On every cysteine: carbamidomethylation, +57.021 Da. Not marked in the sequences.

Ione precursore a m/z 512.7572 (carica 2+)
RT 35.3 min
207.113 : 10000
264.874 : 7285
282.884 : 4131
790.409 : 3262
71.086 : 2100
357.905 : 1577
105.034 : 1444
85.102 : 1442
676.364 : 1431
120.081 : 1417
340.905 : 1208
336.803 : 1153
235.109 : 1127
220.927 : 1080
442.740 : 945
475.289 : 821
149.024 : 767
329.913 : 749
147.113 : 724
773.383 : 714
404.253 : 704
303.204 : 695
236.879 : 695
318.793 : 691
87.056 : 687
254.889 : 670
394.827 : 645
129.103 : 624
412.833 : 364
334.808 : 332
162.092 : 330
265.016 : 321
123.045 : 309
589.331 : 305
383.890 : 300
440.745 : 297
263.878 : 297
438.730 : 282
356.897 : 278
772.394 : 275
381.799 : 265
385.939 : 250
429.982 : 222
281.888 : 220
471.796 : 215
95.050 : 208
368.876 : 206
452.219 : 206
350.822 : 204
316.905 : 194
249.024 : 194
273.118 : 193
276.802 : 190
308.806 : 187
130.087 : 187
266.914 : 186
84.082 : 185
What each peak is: immonium K-17 at 84.08 | immonium N at 87.06 | immonium F at 120.08 | y1-18 at 129.10 | y1-17 at 130.09 | y1 at 147.11 | a2 at 207.11 | b2 at 235.11 | y3 at 303.20 | y4 at 404.25 | y5 at 475.29 | y6 at 589.33 | y7 at 676.36 | y8-18 at 772.39 | y8-17 at 773.38 | y8 at 790.41
Proposed peptide: SFNSNATGVK (prob. 0.99)
Chemical formula: C43H69N13O16
Monoisotopic mass: 1023.4985 Da
Mass error: +1.3 ppm
Bonds covered: 7 of 9
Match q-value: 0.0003
Precursor neutral mass: 1023.500 Da
Residues the ladder does not order: S1-F2, G8-V9

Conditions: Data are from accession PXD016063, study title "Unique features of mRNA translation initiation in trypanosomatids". Organisms in this study: Leishmania tarentolae and Trypanosoma cruzi strain CL Brener. Protease used: trypsin. Instrument used: Q Exactive.